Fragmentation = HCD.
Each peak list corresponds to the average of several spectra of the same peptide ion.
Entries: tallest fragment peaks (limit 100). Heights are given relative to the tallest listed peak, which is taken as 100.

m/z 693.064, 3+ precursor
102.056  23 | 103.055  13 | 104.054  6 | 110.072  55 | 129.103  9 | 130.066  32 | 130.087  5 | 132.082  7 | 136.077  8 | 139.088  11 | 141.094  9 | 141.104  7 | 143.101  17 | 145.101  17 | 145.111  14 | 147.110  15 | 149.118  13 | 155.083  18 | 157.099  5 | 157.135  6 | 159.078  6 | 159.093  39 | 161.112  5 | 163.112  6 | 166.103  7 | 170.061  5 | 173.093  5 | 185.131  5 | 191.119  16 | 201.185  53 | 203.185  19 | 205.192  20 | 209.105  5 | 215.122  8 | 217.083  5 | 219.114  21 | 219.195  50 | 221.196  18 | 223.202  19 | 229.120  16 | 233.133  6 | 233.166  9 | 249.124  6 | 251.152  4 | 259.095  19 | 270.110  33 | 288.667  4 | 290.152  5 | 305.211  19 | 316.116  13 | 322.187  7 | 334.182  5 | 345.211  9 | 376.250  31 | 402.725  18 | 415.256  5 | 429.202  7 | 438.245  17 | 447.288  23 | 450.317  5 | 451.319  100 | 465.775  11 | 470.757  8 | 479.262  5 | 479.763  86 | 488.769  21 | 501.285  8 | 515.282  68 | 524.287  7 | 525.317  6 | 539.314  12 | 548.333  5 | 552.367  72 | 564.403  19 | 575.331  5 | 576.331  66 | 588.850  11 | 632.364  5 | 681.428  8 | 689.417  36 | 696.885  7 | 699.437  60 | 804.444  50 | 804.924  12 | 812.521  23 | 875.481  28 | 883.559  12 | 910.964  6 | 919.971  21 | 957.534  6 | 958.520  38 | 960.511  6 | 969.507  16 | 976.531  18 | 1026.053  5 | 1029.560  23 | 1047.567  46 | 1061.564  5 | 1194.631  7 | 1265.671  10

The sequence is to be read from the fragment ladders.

Precursor at m/z 693.064 and 3+, hence neutral mass 2076.170 Da.

The y-ion series, read from the C-terminus, with a start of 19.018 (water plus a proton):
y1 451.319: +432.301 = K(+304.21)
y2 552.367: +101.048 = T
y3 699.437: +147.070 = F
y4 812.521: +113.084 = L/I
y5 883.559: +71.038 = A
Last y ion to MH+: 1193.62 = a gap of unknown composition

Take a proton (1.007) as the start and read the b series from the N-terminus:
b1 376.250: +375.243 = A with the terminal +304.21
b2 447.288: +71.038 = A
b3 576.331: +129.043 = E
b4 689.417: +113.086 = L/I
b5 804.444: +115.027 = D
b6 875.481: +71.037 = A
b7 976.531: +101.050 = T
b8 1047.567: +71.036 = A
b9 1194.631: +147.064 = F
b10 1265.671: +71.040 = A

Sequence matched: [+304.2054]-AAEIDATAFALFTK[+304.2054] (theoretical mass 2076.172 Da). The ladders do not distinguish L from I.

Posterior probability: 99%
Explained peaks: {"y1+ +K[+304.2054]": 451.319, "y2+ +T": 552.367, "y3+ +F": 699.437, "y4+ +L": 812.521, "y5+ +A": 883.559, "y11+++": 501.285, "b1+ +[+304.2054]-A": 376.250, "b2+ +A": 447.288, "b3+ +E": 576.331, "b4+ +I": 689.417, "b5+ +D": 804.444, "b6+ +A": 875.481, "b7+ +T": 976.531, "b8+ +A": 1047.567, "b9+ +F": 1194.631, "b10+ +A": 1265.671, "y3-H2O+": 681.428, "b7-H2O+": 958.520, "b8-H2O+": 1029.560, "a3+": 548.333, "internal-AFA": 290.152, "internal-AEID": 429.202, "internal-FALF": 479.262, "immonium E": 102.056, "whole tag": 305.211}